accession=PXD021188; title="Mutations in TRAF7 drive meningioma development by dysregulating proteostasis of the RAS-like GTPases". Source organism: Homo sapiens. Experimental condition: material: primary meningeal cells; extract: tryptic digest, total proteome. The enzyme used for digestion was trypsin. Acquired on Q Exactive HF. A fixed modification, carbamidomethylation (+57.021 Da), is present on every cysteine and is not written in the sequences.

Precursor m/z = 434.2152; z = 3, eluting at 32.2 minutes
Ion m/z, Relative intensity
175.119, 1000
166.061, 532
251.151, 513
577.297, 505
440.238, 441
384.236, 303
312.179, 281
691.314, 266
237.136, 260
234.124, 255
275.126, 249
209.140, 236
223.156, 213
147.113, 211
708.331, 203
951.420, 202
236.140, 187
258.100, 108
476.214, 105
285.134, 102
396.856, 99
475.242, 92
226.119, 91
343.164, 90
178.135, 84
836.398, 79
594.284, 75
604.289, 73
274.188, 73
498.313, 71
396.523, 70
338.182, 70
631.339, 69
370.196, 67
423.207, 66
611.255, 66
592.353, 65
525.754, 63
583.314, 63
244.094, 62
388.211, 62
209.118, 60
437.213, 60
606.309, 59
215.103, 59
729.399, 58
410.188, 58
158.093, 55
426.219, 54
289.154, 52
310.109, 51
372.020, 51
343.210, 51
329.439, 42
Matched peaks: y1-NH3 = 158.093, y1 = 175.119, int HV-CO = 209.140, int VD = 215.103, a2 = 223.156, int HV = 237.136, int DQ = 244.094, b2 = 251.151, y4^2+ = 289.154, y2 = 312.179, int VDQ = 343.164, y9^3+ = 396.523, y9^3+ iso1 = 396.856, y6-NH3^2+ = 410.188, y3-NH3 = 423.207, y3 = 440.238, y7^2+ = 476.214, y8^2+ = 525.754, y4 = 577.297, y9^2+ = 594.284, y5-NH3 = 691.314, y5 = 708.331, y6 = 836.398, y7 = 951.420
Suggested sequence: IHVDQMHQHR
Certainty: 0.99
Modified residues: none | Elemental formula: C54H85N21O15S | Precursor mass error: -1.3 ppm | Intensity explained: 60% | Cleavages seen: 9 of 9 | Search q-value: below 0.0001 | Source protein: Intraflagellar transport protein 57 homolog (IFT57, Q9NWB7) | Measured neutral mass: 1299.624 Da